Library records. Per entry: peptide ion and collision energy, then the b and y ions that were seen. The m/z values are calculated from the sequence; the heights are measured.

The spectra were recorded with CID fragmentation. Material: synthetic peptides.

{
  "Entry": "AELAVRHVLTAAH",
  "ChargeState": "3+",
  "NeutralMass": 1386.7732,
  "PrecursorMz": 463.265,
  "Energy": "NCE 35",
  "m_z": [156.0768,201.0870,227.1139,298.1510,306.1792,314.1711,374.7086,385.2082,389.2219,399.1987,438.7561,452.7592,495.2982,502.2934,512.2827,537.8120,545.8220,581.3406,594.3540,611.3511,616.8591,640.3777,658.8753,748.4100,777.4366],
  "intensity": [900,1300,400,300,100,500,500,300,1500,1200,2500,1200,900,1100,1999,2800,300,600,9999,500,2800,300,500,200,800],
  "label": ["y1","b2","y2","y3","y6++","b3","y7++","b4","b7++","y4","b8++","y8++","b9++","y9++","y5","y10++","b10++","b11++","y11++","y6","b12++","b6","y12++","y7","b7"]
}

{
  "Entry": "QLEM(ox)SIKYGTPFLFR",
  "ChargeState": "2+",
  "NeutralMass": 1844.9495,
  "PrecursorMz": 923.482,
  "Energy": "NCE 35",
  "m_z": [500.7662,679.3926,706.3500,718.3440,738.3894,780.4403,802.9107,837.4617,859.4528,1000.5251,1009.5023,1128.6200,1167.5714,1241.7041,1328.7361],
  "intensity": [1333,6000,1333,666,3332,1333,1999,7997,2666,9999,1333,7997,666,1333,1333],
  "label": ["y8++","y5","b12++","b6","y12++","y6","y13++","y7","y14++","y8","b8","y9","b10","y10","y11"]
}

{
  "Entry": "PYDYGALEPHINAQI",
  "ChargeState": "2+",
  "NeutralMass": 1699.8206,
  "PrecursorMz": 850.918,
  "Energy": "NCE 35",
  "m_z": [261.1234,376.1503,445.2405,539.2136,553.3036,558.3246,572.2589,581.8144,596.2351,628.8010,663.3461,667.2722,685.8224,695.3835,720.8595,721.3409,780.3563,785.3702,792.4363,802.3912,909.3989,921.4789,1006.4517,1034.5629,1105.6000,1143.5105,1162.6215,1256.5946,1325.6848,1370.6376,1440.7118,1441.6747],
  "intensity": [200,2099,200,600,100,200,100,300,300,200,200,1300,400,800,600,900,1899,4399,9999,300,4799,2600,200,1899,1000,600,1999,1300,1200,500,1000,1200],
  "label": ["b2","b3","y4","b4","y10++","y5","b10++","y11++","b5","b11++","y12++","b6","b12++","y6","y13++","b13++","b7","b14++","y7","y14++","b8","y8","b9","y9","y10","b10","y11","b11","y12","b12","y13","b13"]
}

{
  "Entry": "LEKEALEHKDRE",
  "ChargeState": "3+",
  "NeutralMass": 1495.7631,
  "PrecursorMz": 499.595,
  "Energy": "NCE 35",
  "m_z": [243.1339,304.1616,342.6748,371.2289,407.1961,419.1885,463.7382,475.7507,539.7982,547.2834,563.7780,571.3086,597.3117,627.8255,675.3622,684.3926,692.3468,813.4352],
  "intensity": [800,600,2400,300,600,2800,700,900,200,1100,1600,200,200,9999,300,700,1800,500],
  "label": ["b2","y2","y5++","b3","y6++","y3","y7++","b8++","b9++","y4","y9++","b5","b10++","y10++","b11++","b6","y11++","b7"]
}

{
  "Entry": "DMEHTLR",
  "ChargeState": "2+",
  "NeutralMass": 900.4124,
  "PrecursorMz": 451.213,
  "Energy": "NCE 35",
  "m_z": [175.1190,247.0747,263.6584,288.2030,328.1797,376.1173,389.2507,393.7000,513.1762,526.3096,614.2239,655.3522,727.3079],
  "intensity": [1266,2658,3164,1772,2912,2152,6074,9745,1645,9999,1012,9237,633],
  "label": ["y1","b2","y4++","y2","y5++","b3","y3","y6++","b4","y4","b5","y5","b6"]
}

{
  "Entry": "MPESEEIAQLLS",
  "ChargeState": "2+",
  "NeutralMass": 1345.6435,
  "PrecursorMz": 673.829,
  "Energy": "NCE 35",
  "m_z": [460.2766,531.3137,574.2177,816.3444,887.3815,1015.4401,1128.5242],
  "intensity": [667,1333,667,1999,1333,4666,9999],
  "label": ["y4","y5","b5","b7","b8","b9","b10"]
}

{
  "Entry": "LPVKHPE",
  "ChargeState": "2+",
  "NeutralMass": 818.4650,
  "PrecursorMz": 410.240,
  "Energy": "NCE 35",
  "m_z": [211.1441,245.1132,305.1714,310.2125,336.7132,353.6978,382.1721,438.3075,510.2671,575.3664,609.3355,706.3882],
  "intensity": [500,4499,300,200,200,9999,300,600,600,700,1500,1000],
  "label": ["b2","y2","y5++","b3","b6++","y6++","y3","b4","y4","b5","y5","y6"]
}

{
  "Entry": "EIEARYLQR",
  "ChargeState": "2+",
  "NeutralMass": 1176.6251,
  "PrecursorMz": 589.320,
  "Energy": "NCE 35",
  "m_z": [175.1190,243.1339,303.1775,368.2166,372.1765,403.7352,416.2616,468.2565,524.7985,579.3250,599.3148,762.3781,875.4622,1003.5208],
  "intensity": [400,200,500,100,100,9999,700,300,6098,1600,300,200,900,2099],
  "label": ["y1","b2","y2","y5++","b3","y6++","y3","y7++","y8++","y4","b5","b6","b7","b8"]
}

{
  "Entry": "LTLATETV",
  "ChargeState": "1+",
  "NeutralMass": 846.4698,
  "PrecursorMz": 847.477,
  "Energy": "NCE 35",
  "m_z": [328.2231,348.1765,399.2602,449.2242,500.3079,520.2613,629.3505,633.3454,730.3981,734.3931],
  "intensity": [145,145,724,1449,1594,1014,7680,3332,9999,580],
  "label": ["b3","y3","b4","y4","b5","y5","b6","y6","b7","y7"]
}

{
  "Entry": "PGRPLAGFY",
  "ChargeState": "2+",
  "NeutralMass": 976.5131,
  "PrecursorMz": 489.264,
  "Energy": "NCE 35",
  "m_z": [182.0812,204.6213,296.6819,311.1826,325.1927,329.1496,386.1711,398.7269,412.2267,457.2082,521.3195,592.3566,649.3780,667.3450,796.4464,880.4676],
  "intensity": [3401,400,600,1500,400,2099,700,9999,700,1000,1000,2900,3798,1500,7699,300],
  "label": ["y1","b4++","b6++","b3","b7++","y2","y3","b8++","y7++","y4","b5","b6","b7","y6","b8","y8"]
}

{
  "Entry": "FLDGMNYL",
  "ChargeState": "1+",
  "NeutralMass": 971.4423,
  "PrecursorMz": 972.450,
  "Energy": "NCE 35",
  "m_z": [376.1867,409.2082,433.2082,540.2487,564.2487,597.2701,678.2916,712.2971,825.3811,841.3549],
  "intensity": [300,500,200,300,2099,200,2600,1300,300,9999],
  "label": ["b3","y3","b4","y4","b5","y5","b6","y6","y7","b7"]
}